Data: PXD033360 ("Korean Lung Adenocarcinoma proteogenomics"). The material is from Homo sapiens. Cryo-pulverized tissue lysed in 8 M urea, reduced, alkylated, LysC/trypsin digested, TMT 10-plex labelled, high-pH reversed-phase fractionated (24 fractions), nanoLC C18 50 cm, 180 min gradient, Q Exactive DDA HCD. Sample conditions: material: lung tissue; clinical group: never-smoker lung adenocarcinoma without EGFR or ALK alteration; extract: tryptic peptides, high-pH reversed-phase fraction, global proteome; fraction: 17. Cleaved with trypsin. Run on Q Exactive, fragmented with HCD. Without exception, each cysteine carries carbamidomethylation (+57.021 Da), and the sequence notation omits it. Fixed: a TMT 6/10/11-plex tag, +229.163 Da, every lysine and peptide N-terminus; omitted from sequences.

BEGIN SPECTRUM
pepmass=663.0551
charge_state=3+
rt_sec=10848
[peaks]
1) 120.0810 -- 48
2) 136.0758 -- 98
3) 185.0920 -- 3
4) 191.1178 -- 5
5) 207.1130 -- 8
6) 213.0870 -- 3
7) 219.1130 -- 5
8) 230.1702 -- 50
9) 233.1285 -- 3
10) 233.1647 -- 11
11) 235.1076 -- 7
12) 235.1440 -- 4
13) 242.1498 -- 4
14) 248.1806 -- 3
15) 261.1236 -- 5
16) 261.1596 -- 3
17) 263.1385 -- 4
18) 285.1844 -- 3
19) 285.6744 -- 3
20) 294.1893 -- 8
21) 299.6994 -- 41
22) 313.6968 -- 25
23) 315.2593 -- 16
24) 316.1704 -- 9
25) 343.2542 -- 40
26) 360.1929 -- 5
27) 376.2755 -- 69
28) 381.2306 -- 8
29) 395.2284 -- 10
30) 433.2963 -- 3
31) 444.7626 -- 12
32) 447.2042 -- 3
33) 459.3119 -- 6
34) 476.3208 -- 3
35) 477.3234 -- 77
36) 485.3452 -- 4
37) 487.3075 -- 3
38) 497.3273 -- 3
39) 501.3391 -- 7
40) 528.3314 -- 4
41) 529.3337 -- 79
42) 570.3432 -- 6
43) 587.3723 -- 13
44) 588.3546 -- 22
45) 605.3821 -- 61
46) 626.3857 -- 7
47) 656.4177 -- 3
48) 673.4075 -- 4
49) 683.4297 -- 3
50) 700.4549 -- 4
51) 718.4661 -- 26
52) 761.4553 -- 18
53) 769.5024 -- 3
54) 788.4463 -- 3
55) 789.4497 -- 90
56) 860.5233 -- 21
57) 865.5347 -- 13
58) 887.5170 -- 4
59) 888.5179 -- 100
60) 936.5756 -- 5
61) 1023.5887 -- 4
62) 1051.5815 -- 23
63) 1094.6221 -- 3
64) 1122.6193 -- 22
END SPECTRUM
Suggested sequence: IWPYVYAFLQTK
How sure: near certain
Modifications: only the fixed ones
Elemental formula: C94[13C]8H149N17[15N]2O21
Theoretical neutral mass: 1986.1385 Da
Share of listed intensity explained: 85%
Backbone bonds with an ion: 11 of 11
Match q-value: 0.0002
Precursor neutral mass: 1986.143 Da
Interpreted peaks:
ion	m/z
imm(F)	120.08
imm(Y)	136.08
internal AF-CO	191.12
internal YA-CO	207.11
internal AF	219.11
cleaved tag	230.17
internal PY-CO	233.13
internal FL-CO	233.16
internal YA	235.11
internal YV-CO	235.14
internal LQ	242.15
internal PY	261.12
internal FL	261.16
internal YV	263.14
y3-H2O^2	294.19
a1	315.26
b1	343.25
internal PYV	360.19
y1	376.28
internal WPY	447.20
y2-H2O	459.31
y2	477.32
a2	501.34
b2	529.33
y3-H2O	587.37
y3-NH3	588.35
y3	605.38
b3	626.39
y4-H2O	700.45
y4	718.47
a4	761.46
b4	789.45
a5	860.52
y5	865.53
b5	888.52
y6	936.58
a6	1023.59
b6	1051.58
a7	1094.62
b7	1122.62